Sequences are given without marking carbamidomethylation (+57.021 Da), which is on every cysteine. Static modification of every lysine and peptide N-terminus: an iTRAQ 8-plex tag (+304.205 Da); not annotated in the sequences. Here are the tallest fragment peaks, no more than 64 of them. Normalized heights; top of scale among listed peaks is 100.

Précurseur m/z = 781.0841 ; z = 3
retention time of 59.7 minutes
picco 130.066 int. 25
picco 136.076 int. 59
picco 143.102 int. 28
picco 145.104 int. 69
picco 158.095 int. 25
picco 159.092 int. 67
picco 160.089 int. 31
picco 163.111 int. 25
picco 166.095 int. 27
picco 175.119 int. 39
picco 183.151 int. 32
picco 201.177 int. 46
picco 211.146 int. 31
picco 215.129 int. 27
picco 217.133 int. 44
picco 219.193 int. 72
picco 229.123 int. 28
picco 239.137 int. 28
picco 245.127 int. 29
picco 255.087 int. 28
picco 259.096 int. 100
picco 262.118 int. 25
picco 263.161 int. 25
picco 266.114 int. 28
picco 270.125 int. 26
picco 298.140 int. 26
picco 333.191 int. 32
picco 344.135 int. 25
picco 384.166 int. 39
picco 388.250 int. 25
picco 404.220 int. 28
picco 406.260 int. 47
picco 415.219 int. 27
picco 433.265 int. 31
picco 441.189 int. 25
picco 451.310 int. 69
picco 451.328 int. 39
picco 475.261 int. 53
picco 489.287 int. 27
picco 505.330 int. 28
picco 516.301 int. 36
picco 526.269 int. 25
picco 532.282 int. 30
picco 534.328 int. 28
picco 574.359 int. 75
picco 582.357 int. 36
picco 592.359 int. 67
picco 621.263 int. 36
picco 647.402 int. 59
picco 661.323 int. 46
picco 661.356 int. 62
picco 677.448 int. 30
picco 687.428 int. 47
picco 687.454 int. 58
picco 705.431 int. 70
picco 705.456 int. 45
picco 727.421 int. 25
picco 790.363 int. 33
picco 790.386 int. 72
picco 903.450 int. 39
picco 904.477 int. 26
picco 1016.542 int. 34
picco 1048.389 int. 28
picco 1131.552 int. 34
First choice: TVSLPFNFDILEWAAGTR
Confidence: confident, 99%
Also possible: nothing close
Modifications: only the fixed ones
Molecular formula: C102[13C]7H165N26[15N]O30
Calculated monoisotopic mass: 2340.2421 Da
Precursor mass error: -5.0 ppm
Intensity explained: 29%
Backbone bonds with an ion: 10 of 17
Measured neutral mass: 2340.230 Da
Residues the ladder does not order: P5-D9, E12-W13, G16-T17
Explained peaks:
158.095	y1-NH3
159.092	immonium W
175.119	y1
333.191	y3
404.220	y4
406.260	b1
475.261	y5
505.330	b2
574.359	b3-H2O
592.359	b3
621.263	internal PFNFD
677.448	a4
687.428	b4-H2O
705.456	b4
790.386	y7
1016.542	y9

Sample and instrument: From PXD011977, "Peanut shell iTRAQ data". The analysed material came from Arachis hypogaea. Experimental condition: run type: fraction series; material: shell; extract: high-pH reversed-phase peptide fraction; itraq channels: mixed treatment conditions. Digestion of the proteins employed trypsin. Instrument = TripleTOF 5600.